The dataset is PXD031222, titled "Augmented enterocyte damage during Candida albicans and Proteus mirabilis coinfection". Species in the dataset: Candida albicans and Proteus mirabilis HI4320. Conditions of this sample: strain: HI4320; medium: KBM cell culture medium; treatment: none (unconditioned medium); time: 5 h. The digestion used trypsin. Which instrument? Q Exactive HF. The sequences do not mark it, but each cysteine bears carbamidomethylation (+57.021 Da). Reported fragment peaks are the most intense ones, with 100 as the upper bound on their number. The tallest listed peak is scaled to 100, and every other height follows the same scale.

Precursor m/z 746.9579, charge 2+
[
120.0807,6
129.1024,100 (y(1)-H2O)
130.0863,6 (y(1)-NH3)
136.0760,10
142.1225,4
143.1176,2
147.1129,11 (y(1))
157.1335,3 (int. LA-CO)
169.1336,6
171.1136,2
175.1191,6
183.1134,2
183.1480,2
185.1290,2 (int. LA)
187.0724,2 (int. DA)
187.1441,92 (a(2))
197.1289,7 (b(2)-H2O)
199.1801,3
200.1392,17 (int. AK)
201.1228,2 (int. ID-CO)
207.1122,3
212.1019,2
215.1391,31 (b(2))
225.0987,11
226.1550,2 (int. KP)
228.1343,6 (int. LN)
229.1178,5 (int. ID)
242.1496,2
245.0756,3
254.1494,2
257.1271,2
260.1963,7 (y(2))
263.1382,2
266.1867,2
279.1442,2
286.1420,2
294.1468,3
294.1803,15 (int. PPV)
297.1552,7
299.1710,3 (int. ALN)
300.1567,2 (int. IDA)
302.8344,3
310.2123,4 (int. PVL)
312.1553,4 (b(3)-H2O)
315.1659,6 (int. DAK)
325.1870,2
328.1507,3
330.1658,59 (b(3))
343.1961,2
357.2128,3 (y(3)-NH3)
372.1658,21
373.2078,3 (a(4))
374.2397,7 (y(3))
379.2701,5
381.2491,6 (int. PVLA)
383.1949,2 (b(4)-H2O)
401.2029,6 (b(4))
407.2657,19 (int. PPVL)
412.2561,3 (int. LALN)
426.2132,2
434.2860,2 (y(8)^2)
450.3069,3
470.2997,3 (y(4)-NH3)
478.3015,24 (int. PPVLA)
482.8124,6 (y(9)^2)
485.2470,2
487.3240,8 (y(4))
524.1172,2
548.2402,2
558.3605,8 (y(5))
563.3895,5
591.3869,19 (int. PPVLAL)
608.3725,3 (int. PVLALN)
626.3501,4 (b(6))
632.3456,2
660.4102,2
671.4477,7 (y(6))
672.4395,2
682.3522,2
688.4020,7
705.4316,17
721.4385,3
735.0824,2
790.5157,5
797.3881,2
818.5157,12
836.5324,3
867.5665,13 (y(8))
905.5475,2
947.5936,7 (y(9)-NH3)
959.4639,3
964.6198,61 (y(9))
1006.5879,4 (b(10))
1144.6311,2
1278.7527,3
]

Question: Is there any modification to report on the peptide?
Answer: None to report.

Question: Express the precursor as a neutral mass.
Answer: Taking the proton mass 1.00728 off the m/z and then multiplying by 2 gives 1491.901 Da.

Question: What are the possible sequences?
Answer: TIDAKPPVLALNIK (confidence 0.99)

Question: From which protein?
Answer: Protease (degQ, B4EXL6, Proteus mirabilis), residues 435 to 448.

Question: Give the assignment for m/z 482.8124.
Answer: Peak m/z 482.8124 -> y(9)^2: the last 9 residues (PPVLALNIK), charge 2+.